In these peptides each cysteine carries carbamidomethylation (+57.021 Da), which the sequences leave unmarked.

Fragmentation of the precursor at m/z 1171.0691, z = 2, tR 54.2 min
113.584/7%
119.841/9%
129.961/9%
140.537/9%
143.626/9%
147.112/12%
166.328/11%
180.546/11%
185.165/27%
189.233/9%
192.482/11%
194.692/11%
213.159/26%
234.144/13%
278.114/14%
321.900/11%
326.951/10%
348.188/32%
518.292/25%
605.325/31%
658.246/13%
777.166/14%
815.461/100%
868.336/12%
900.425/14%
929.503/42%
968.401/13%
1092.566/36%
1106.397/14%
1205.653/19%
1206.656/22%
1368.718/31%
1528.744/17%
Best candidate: IVEGEDGCLYIYNPLSGLNSK
P(correct): 99%
Competing matches: -
Modified residues: only the fixed ones; Calculated monoisotopic mass: 2340.1308 Da; Residues the ladder does not order: I1-V2, E3-L9, P14-L15, G17-L18
Fragment annotation: y1 +K = 147.112, y2 +S = 234.144, y3 +N = 348.188, y5 +GL = 518.292, y6 +S = 605.325, y8 +PL = 815.461, y9 +N = 929.503, y10 +Y = 1092.566, y11 +I = 1205.653, y12 +Y = 1368.718, b2 +IV = 213.159, a2 = 185.165, int YN = 278.114, y11 13C = 1206.656

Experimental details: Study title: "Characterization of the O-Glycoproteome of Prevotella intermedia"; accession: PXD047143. Species sampled: Prevotella intermedia ATCC 25611 = DSM 20706. Sample details: strain: ATCC 25611. The peptides come from proteins digested with trypsin. Mass spectrometer used: Orbitrap Fusion Lumos.